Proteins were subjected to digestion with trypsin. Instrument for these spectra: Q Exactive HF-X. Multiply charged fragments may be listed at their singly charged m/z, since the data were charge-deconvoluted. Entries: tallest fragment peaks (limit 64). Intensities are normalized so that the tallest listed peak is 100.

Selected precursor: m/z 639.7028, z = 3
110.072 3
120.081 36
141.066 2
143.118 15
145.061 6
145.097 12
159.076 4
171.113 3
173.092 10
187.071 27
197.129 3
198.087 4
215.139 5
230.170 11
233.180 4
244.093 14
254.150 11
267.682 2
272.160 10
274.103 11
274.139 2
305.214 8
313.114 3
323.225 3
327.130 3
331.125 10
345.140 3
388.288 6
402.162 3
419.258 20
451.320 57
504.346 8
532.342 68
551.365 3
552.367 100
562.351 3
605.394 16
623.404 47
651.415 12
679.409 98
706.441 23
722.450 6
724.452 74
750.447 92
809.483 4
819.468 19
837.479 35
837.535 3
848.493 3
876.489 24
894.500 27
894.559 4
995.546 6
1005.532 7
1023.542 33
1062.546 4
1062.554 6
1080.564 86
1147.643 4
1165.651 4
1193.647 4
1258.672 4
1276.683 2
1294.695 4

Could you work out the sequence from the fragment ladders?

At charge 3+, a precursor m/z of 639.7028 gives a neutral mass of 1916.087 Da.

y ions in order from the C-terminus, measured from water plus a proton (19.018):
y1 451.320: +432.302 = K(+304.21)
y2 552.367: +101.047 = T
y3 623.404: +71.037 = A
y4 724.452: +101.048 = T
y5 837.535: +113.083 = L/I
y6 894.559: +57.024 = G
Last y -> MH+ (whole peptide): 1022.53 = unidentified residues

b ladder, starting at 1.007 for a proton, read from the N-terminus:
b1 419.258: +418.251 = N with the terminal +304.21
b2 532.342: +113.084 = L/I
b3 679.409: +147.067 = F
b4 750.447: +71.038 = A
b5 837.479: +87.032 = S
b6 894.500: +57.021 = G
b7 1023.542: +129.042 = E
b8 1080.564: +57.022 = G
b9 1193.647: +113.083 = L/I
b10 1294.695: +101.048 = T
The last b ion falls 604.39 short of MH+ minus water, which corresponds to unidentified residues

(tmtpro)-NLFASGEGITATK(tmtpro) is the matched peptide, and its calculated mass is 1916.086 Da. Telling L from I takes more than these masses.

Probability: 99%
Explained peaks: 120.081 imm(F), 141.066 int(AS-H2O), 143.118 int(GI-CO), 145.061 int(SG), 145.097 int(TA-CO), 159.076 int(AS), 171.113 int(GI), 173.092 int(TA), 187.071 int(GE), 197.129 int(IT-H2O), 215.139 int(IT), 244.093 int(GEG), 254.150 int(GIT-H2O), 267.682 y2-H2O^2, 272.160 int(GIT), 274.103 int(SGE), 274.139 int(TAT), 305.214 whole tag, 331.125 int(SGEG), 345.140 int(ASGE), 419.258 b1, 451.320 y1, 504.346 a2, 532.342 b2, 552.367 y2, 605.394 y3-H2O, 623.404 y3, 651.415 a3, 679.409 b3, 706.441 y4-H2O, 722.450 a4, 724.452 y4, 750.447 b4, 809.483 a5, 819.468 b5-H2O, 837.479 b5, 837.535 y5, 876.489 b6-H2O, 894.500 b6, 894.559 y6, 995.546 a7, 1005.532 b7-H2O, 1023.542 b7, 1062.554 b8-H2O, 1080.564 b8, 1165.651 a9, 1193.647 b9, 1276.683 b10-H2O, 1294.695 b10